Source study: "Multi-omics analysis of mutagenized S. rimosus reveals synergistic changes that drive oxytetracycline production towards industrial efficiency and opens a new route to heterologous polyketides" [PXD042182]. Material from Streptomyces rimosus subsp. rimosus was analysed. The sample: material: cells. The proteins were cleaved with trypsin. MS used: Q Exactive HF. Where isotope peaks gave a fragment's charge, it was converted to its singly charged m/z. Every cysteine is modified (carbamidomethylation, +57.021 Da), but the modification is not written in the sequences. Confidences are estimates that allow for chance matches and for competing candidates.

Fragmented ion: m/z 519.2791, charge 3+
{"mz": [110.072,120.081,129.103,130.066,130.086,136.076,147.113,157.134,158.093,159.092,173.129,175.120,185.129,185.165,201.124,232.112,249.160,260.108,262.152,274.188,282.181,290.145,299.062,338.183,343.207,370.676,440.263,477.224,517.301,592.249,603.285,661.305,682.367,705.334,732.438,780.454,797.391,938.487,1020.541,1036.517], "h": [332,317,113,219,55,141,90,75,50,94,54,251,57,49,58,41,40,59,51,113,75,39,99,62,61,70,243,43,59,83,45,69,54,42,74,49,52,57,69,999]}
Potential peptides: {"VTVIAAGFDGGQPPAR": "90%"}
PTMs: none; Calculated mass: 1554.8154 Da; Error: +0.0 ppm; Cleavages seen: 6 of 15; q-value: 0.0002; Neutral mass: 1554.815 Da
Assigned peaks: imm(F) at 120.081, y1-NH3 at 158.093, a2 at 173.129, y1 at 175.120, b2 at 201.124, b3-H2O at 282.181, y3 at 343.207, y4 at 440.263, y7 at 682.367, y8 at 797.391